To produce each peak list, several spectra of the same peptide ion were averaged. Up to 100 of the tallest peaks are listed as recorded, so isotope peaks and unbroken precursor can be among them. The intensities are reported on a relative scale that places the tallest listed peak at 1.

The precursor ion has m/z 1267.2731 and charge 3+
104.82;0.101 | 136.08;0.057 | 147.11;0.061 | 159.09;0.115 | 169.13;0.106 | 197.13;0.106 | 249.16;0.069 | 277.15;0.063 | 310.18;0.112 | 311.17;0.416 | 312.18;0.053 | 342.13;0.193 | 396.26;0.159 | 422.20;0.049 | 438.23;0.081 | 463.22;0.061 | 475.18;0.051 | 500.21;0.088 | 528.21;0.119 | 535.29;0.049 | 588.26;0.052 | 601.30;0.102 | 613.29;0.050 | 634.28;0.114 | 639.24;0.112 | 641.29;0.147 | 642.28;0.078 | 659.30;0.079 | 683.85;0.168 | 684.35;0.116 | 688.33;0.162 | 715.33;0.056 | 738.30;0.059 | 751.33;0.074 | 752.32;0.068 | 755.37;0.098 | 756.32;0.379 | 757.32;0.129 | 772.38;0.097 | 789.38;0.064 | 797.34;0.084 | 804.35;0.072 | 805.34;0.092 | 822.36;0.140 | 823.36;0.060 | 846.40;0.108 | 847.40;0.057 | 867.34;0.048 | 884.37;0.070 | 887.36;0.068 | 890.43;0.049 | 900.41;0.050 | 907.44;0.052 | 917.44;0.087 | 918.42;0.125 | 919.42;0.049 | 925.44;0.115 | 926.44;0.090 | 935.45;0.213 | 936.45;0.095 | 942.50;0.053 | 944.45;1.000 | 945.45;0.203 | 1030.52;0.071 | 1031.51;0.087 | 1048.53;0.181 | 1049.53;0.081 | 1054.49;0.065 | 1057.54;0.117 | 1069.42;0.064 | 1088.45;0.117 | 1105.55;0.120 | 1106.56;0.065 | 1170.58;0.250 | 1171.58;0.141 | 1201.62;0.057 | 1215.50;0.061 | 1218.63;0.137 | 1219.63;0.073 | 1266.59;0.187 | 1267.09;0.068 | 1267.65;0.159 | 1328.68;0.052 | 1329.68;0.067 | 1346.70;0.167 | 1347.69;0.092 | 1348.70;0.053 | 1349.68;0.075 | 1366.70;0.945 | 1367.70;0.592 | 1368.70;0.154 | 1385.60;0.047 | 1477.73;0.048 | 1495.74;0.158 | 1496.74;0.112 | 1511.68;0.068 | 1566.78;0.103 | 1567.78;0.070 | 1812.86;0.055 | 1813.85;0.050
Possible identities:
1) YIADSNSALLGLQ[Deamidated]PEDWLDMAEPVNIPGTSYQYK (0.99)
Matched intensity: 66%
From protein: 4-alpha-glucanotransferase (malQ, P15977)
Protein positions: 624-657
Protein's organism: Escherichia coli
Stretches of unproven order: Y1-I2, A3-D4, S5-S7, Q13-L18, D19-M20, P23-V24, N25-P27
Assignments: imm(Y) at 136.08, y1 at 147.11, imm(W) at 159.09, int(PV-CO) at 169.13, int(PV) at 197.13, a2 at 249.16, b2 at 277.15, y2 at 310.18, int(PVN) at 311.17, int(PVN) M+1 at 312.18, int(PED) at 342.13, y3 at 438.23, b4 at 463.22, int(PEDW) at 528.21, y4 at 601.30, int(PGTSYQ) at 634.28, int(PEDWL) at 641.29, y12^2+ at 683.85, y12^2+ M+1 at 684.35, y5 at 688.33, b7 at 751.33, b7 M+1 at 752.32, int(PEDWLD) at 756.32, int(PEDWLD) M+1 at 757.32, y6 at 789.38, b8-H2O at 804.35, b8-NH3 at 805.34, b8 at 822.36, b8 M+1 at 823.36, y7 at 846.40, y7 M+1 at 847.40, a9 at 907.44, b9-H2O at 917.44, b9-NH3 at 918.42, b9-NH3 M+1 at 919.42, y8-H2O at 925.44, y8-H2O M+1 at 926.44, b9 at 935.45, b9 M+1 at 936.45, b10-H2O at 1030.52, b10-NH3 at 1031.51, b10 at 1048.53, b10 M+1 at 1049.53, b11 at 1105.55, b11 M+1 at 1106.56, y10 at 1170.58, y10 M+1 at 1171.58, b12 at 1218.63, b12 M+1 at 1219.63, b13-H2O at 1329.68, y12-NH3 at 1349.68, y12 at 1366.70, y12 M+1 at 1367.70, y12 M+2 at 1368.70, y13-H2O at 1477.73, y13 at 1495.74, y13 M+1 at 1496.74, y14 at 1566.78, y14 M+1 at 1567.78, y16 at 1812.86, y16 M+1 at 1813.85

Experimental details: The sample analysed here came from Escherichia coli. Peptides were fragmented with HCD.